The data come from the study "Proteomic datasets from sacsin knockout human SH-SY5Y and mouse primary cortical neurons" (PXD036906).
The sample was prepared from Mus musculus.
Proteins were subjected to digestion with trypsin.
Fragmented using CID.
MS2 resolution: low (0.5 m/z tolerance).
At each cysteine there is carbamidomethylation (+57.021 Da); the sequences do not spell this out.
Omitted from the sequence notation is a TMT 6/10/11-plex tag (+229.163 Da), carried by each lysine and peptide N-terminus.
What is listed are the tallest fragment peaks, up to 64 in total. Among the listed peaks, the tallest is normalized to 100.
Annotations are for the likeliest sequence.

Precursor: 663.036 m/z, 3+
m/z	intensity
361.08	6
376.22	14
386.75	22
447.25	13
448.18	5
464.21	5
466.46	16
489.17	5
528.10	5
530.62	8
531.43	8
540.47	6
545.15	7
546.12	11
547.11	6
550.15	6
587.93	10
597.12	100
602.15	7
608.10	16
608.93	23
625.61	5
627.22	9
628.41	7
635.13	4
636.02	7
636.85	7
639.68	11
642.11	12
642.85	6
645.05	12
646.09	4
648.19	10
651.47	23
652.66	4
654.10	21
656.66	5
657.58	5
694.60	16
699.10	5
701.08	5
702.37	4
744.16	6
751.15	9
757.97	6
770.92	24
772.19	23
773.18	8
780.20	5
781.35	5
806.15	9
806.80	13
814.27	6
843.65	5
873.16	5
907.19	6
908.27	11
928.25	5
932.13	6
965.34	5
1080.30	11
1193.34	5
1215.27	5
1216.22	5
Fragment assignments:
376.22,y1
447.25,y2
546.12,y3
772.19,y5
386.75,y5^2
530.62,y7^2
814.27,b6
464.21,b7^2
608.10,b9^2
770.92,b12^2
806.15,b13^2 or y13-H2O^2
448.18,y2 13C
773.18,y5 13C
Peptide call: EEVGGLLQCPEVAK [almost certain]
PTMs: only the fixed ones; Formula: C81[13C]8H149N19[15N]2O27S; Monoisotopic mass: 1986.0862 Da; Explained intensity: 25%; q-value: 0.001; Neutral mass: 1986.086 Da; Order not shown by the fragments: E1-L6, Q8-C9, P10-E11